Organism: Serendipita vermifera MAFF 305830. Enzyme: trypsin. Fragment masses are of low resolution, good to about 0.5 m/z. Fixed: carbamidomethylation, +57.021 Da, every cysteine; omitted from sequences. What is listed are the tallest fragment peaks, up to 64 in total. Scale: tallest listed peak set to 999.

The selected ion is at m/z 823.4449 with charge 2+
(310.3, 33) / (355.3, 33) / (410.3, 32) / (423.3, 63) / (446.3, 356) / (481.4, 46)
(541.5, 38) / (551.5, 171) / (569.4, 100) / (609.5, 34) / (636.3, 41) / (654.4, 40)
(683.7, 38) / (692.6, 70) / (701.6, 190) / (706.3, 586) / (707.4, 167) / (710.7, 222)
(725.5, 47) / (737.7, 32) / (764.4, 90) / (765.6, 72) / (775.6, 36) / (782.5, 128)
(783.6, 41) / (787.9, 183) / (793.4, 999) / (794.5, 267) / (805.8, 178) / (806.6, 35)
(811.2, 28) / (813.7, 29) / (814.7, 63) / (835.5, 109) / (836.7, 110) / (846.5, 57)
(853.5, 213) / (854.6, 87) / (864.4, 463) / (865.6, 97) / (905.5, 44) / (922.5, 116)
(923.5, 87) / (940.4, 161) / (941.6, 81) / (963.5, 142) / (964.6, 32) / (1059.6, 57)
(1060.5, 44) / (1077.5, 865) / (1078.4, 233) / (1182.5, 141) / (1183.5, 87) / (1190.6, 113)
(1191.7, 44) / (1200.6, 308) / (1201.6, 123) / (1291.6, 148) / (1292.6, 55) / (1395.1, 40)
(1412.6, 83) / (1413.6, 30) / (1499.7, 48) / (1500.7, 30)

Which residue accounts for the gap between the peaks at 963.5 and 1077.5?
Measured gap 114.0 versus residue mass 114.0: a match to asparagine (N).

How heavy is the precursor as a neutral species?
A neutral mass of 1644.875 Da follows from (m/z − 1.00728) × 2.

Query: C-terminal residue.
That is lysine (K).

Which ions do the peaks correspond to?
355.3 (b3), 446.3 (y4), 541.5 (a5), 551.5 (b5-H2O), 569.4 (b5), 701.6 (y13-H2O(2+)), 706.3 (y6), 707.4 (y6 isotope), 710.7 (y13(2+)), 764.4 (b7-H2O), 782.5 (b7), 783.6 (b7 isotope), 793.4 (y7), 794.5 (y7 isotope), 835.5 (b8-H2O), 846.5 (y8-H2O), 853.5 (b8), 854.6 (b8 isotope), 864.4 (y8), 865.6 (y8 isotope), 922.5 (b9-H2O), 940.4 (b9), 963.5 (y9), 964.6 (y9 isotope), 1059.6 (y10-H2O), 1077.5 (y10), 1078.4 (y10 isotope), 1190.6 (y11), 1191.7 (y11 isotope), 1200.6 (b11), 1201.6 (b11 isotope), 1291.6 (y12), 1292.6 (y12 isotope), 1499.7 (b14), 1500.7 (b14 isotope)

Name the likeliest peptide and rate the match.
1. ILQTINVASPYPDSK - 99%

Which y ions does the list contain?
y4, y6, y7, y8, y9, y10, y11, y12 and y13.